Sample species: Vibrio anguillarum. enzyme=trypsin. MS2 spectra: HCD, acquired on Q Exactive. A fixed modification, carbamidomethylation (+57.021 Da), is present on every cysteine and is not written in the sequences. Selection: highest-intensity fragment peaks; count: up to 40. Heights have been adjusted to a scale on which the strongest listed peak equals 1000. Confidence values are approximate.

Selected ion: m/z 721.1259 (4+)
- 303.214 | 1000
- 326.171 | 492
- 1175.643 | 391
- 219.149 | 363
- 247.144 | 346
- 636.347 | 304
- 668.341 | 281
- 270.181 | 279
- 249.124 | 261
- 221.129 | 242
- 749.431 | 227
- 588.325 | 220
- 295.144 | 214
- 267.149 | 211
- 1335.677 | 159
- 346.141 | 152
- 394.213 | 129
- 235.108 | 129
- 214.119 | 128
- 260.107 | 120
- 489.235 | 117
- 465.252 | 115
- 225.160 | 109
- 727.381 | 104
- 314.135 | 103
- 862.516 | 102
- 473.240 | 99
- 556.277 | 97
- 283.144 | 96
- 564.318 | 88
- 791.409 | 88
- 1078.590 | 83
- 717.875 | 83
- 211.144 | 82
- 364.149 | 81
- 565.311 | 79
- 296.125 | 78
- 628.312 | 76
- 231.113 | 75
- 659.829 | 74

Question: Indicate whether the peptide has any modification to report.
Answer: No, nothing to report.

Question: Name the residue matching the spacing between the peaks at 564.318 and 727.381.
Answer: It works out to 163.063, which fits tyrosine (Y) (residue mass 163.063).

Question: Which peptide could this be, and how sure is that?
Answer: AVVFFYPLDFTFVCPSELIAFDKR
Reliability: secure
Alternatives: none close

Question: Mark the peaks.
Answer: int PL = 211.14, int VF-CO = 219.15, int FT-CO = 221.13, int FT-H2O = 231.11, int VF = 247.14, int FT = 249.12, int VC = 260.11, int FF-CO = 267.15, b(3)+ = 270.18, int FF = 295.14, int PSE-H2O = 296.13, y(2)+ = 303.21, int PSE = 314.14, int PLD = 326.17, int DFT-H2O = 346.14, int DFT = 364.15, int VFF = 394.21, int PLDF = 473.24, int YPLD = 489.24, b(5)+ = 564.32, y(4)+ = 565.31, y(10)++ = 588.33, y(5)+ = 636.35, y(11)-NH3++ = 659.83, y(11)++ = 668.34, y(12)++ = 717.88, b(6)+ = 727.38, y(6)+ = 749.43, y(13)++ = 791.41, y(7)+ = 862.52, y(9)+ = 1078.59, y(10)+ = 1175.64, y(11)+ = 1335.68

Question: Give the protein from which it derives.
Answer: Thioredoxin peroxidase (DYL72_11195, A0A191W1Y9), residues 37 to 60.